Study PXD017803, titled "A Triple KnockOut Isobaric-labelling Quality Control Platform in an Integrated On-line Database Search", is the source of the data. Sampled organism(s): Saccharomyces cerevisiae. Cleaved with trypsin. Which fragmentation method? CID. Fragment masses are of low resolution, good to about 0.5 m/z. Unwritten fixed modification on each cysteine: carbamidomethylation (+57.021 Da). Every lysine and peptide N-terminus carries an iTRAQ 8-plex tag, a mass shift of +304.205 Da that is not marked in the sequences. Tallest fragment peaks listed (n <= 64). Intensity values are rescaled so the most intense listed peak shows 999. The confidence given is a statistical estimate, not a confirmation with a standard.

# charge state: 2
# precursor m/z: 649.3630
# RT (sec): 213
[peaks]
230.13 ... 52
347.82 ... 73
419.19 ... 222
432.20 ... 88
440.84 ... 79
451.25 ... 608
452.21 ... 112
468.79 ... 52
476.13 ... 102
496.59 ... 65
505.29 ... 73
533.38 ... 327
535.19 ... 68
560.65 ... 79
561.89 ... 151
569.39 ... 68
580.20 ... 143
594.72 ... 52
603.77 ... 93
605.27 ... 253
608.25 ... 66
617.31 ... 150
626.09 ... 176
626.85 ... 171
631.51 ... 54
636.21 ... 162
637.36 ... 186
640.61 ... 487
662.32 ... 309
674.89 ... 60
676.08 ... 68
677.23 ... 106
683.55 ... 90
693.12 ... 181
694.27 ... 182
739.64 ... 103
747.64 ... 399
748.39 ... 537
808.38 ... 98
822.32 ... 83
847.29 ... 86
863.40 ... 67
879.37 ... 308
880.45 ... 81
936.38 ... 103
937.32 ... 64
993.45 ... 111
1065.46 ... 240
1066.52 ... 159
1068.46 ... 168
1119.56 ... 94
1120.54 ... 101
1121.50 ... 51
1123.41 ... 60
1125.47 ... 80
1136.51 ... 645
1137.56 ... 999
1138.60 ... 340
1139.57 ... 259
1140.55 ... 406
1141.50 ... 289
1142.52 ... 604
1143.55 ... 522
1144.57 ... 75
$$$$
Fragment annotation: 419.19 b1, 451.25 y1, 452.21 y1 M+1, 476.13 b2, 605.27 y3, 608.25 a3, 636.21 b3, 640.61 precursor-18^2, 662.32 y4, 676.08 b4-17, 693.12 b4, 822.32 y5, 847.29 b6, 879.37 y6, 880.45 y6 M+1
ID: NGCGPGK
Assignment confidence: 98%
Alternative assignments: none in contention
Formula: C40[13C]14H92N16[15N]2O16S | Monoisotopic mass: 1296.7070 Da | Error: +3.4 ppm | Bond coverage: 5 of 6 | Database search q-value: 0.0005 | Measured neutral mass: 1296.711 Da | Order not fixed by the main ion series: P5-G6